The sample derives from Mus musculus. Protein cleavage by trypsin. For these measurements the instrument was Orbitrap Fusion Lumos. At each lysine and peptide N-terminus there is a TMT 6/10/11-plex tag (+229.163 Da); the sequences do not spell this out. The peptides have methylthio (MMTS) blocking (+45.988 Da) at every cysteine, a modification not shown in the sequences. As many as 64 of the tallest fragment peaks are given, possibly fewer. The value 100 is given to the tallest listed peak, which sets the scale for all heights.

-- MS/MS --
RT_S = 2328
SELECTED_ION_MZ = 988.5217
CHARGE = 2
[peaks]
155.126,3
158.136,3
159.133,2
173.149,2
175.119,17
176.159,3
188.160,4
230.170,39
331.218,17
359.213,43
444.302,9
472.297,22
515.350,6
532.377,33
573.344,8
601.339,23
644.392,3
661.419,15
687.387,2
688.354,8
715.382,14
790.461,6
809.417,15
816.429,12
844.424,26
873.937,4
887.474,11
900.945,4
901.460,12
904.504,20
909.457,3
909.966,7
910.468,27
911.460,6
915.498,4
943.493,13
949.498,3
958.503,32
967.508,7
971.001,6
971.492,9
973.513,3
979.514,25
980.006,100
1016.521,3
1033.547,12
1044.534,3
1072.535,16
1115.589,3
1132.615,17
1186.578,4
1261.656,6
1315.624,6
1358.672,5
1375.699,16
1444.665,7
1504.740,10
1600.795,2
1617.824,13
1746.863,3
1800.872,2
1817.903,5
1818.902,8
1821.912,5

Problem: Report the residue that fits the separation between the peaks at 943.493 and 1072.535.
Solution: Gap of 129.042 observed, consistent with residue mass 129.043 for glutamate (E).

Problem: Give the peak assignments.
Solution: y1 +R at 175.119; y2 +K at 532.377; y3 +Q[Deamidated] at 661.419; y4 +E at 790.461; y5 +N at 904.504; y6 +E at 1033.547; y7 +V at 1132.615; y8 +E at 1261.656; y9 +N at 1375.699; y9++ at 688.354; y10 +E at 1504.740; y11 +L at 1617.824; y11++ at 809.417; b1 +E at 359.213; b2 +L at 472.297; b3 +E at 601.339; b4 +N at 715.382; b5 +E at 844.424; b6 +V at 943.493; b7 +E at 1072.535; b8 +N at 1186.578; b9 +E at 1315.624; b10 +Q[Deamidated] at 1444.665; b11++ +K at 901.460; y2-NH3 at 515.350; y3-NH3 at 644.392; y5-NH3 at 887.474; y6-NH3 at 1016.521; y7-NH3 at 1115.589; y9-NH3 at 1358.672; y11-NH3 at 1600.795; a1 at 331.218; a2 at 444.302; a3 at 573.344; a4 at 687.387; a5 at 816.429; a6 at 915.498; a7 at 1044.534; precursor-H2O++ at 979.514; precursor-NH3++ at 980.006; whole tag at 230.170

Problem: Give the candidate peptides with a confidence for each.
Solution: ELENEVENEQ[Deamidated]KR
Match confidence: 99%

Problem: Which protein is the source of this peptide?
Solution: Myosin-4 (Myh4, Q5SX39), residues 1825 to 1836 (shared; other genes: 1).